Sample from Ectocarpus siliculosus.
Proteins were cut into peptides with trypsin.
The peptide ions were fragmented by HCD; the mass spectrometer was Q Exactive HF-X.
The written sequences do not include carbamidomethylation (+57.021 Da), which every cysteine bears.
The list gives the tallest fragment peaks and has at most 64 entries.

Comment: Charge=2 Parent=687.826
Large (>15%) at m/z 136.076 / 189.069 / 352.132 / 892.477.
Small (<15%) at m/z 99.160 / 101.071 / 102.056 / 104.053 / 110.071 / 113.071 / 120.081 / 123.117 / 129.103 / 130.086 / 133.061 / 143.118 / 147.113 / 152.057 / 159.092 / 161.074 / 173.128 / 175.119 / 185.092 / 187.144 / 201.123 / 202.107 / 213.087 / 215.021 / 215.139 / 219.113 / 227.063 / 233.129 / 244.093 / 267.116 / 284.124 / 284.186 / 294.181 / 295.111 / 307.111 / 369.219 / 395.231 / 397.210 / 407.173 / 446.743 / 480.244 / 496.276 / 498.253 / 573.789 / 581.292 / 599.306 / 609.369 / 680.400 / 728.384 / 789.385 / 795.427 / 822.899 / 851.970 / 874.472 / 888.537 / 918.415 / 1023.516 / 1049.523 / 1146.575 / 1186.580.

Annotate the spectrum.
m/z 147.113: y1 +K
m/z 294.181: y2 +F
m/z 395.231: y3 +T
m/z 496.276: y4 +T
m/z 680.400: y6 +AI
m/z 795.427: y7 +D
m/z 892.477: y8 +P
m/z 446.743: y8(2+)
m/z 1023.516: y9 +M
m/z 1186.580: y10 +Y
m/z 189.069: b2 +GM
m/z 352.132: b3 +Y
m/z 129.103: y1-H2O
m/z 130.086: y1-NH3
m/z 874.472: y8-H2O
m/z 161.074: a2
m/z 185.092: internal PD-CO
m/z 187.144: internal IT-CO
m/z 213.087: internal PD
m/z 215.139: internal IT
m/z 267.116: internal MY-CO
m/z 284.124: internal PDA
m/z 295.111: internal MY
m/z 397.210: internal PDAI
m/z 498.253: internal PDAIT
m/z 599.306: internal PDAITT
m/z 104.053: Imm-M
m/z 120.081: Imm-F
m/z 136.076: Imm-Y

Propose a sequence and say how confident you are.
GMYMPDAITTFK, confident

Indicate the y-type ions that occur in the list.
y1, y2, y3, y4, y6, y7, y8, y9 and y10.

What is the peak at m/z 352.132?
mz=352.132; ion=b3; description=the first 3 residues (GMY), charge 1+

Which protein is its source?
Alkaline phosphatase (Esi_0016_0048, D7FLI4), residues 272 to 283.